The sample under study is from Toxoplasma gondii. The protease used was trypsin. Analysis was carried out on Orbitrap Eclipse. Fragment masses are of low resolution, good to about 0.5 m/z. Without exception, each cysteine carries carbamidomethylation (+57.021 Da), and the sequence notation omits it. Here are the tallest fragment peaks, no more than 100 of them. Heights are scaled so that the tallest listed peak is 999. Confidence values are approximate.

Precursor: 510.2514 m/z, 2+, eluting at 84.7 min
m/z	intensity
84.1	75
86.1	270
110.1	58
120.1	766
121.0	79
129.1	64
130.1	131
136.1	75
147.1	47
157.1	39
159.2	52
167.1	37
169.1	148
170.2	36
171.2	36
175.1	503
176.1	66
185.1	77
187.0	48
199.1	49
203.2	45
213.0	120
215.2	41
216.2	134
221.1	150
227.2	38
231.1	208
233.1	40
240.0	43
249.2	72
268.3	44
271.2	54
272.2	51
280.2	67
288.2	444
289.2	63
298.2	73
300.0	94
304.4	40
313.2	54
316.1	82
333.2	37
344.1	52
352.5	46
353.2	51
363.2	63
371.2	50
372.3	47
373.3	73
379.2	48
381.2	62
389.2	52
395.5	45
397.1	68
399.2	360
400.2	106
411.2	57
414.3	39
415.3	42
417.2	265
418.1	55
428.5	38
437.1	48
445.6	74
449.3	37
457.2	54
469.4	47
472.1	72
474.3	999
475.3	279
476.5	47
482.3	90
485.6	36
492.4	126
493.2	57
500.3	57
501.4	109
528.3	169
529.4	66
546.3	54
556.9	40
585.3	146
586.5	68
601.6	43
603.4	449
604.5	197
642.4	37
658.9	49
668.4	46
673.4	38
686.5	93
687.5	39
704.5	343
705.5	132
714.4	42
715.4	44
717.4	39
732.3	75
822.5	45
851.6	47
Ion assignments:
m/z 175.1: y1 +R
m/z 288.2: y2 +I
m/z 474.3: y3 +W
m/z 603.4: y4 +E
m/z 704.5: y5 +T
m/z 169.1: b2 +[-17.0265]-QG
m/z 316.1: b3 +F
m/z 417.2: b4 +T
m/z 546.3: b5 +E
m/z 732.3: b6 +W
m/z 157.1: y1-H2O
m/z 271.2: y2-NH3
m/z 585.3: y4-H2O
m/z 686.5: y5-H2O
m/z 298.2: b3-H2O
m/z 399.2: b4-H2O
m/z 528.3: b5-H2O
m/z 714.4: b6-H2O
m/z 84.1: a1
m/z 501.4: parent-H2O²⁺
m/z 86.1: imm L/I
m/z 120.1: imm F
m/z 159.2: imm W
m/z 400.2: b4-H2O 13C
m/z 418.1: b4 13C
m/z 475.3: y3 13C
m/z 529.4: b5-H2O 13C
m/z 586.5: y4-H2O 13C
m/z 604.5: y4 13C
m/z 687.5: y5-H2O 13C
m/z 705.5: y5 13C
Likeliest peptide: [-17.0265]-QGFTEWIR
Certainty: confident
Chemical formula: C48H66N12O13; Theoretical neutral mass: 1018.4872 Da; Mass error: +1.0 ppm; Share of listed intensity explained: 61%; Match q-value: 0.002; Source protein: MC family transporter, putative (TGME49_249702, A0A125YVW4); Organism: Toxoplasma gondii; Precursor neutral mass: 1018.488 Da; Residues whose order the peaks leave open: Q1-G2